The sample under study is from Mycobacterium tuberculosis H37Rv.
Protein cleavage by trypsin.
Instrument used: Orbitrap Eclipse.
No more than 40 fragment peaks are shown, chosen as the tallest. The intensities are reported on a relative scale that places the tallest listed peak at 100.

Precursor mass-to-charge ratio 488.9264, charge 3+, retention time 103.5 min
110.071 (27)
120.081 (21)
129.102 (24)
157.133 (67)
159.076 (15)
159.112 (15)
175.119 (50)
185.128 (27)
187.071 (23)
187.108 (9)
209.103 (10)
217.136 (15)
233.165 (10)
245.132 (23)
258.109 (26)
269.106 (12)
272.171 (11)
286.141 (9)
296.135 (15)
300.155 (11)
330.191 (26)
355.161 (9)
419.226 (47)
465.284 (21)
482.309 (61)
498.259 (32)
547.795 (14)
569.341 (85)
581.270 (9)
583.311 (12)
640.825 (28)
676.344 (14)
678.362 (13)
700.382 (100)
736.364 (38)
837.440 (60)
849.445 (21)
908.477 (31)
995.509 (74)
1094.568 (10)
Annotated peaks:
175.119	y1
482.309	y4
569.341	y5
700.382	y6
837.440	y7
419.226	y7 2+
908.477	y8
995.509	y9
498.259	y9 2+
547.795	y10 2+
583.311	y11 2+
640.825	y12 2+
676.344	y13 2+
185.128	b2
300.155	b3
465.284	y4-NH3
157.133	a2
159.076	int SA
159.112	int VS-CO
187.071	int AD
187.108	int VS
209.103	int AH
258.109	int ADA
269.106	int HM
286.141	int DAV
296.135	int SAH
110.071	imm(H)
Candidate sequences:
- LADAVSAHMSPPLR (99%)
Mods: none | Formula: C63H105N19O19S | Precursor mass error: +1.3 ppm | Explained intensity: 80% | Backbone bonds with an ion: 11 of 13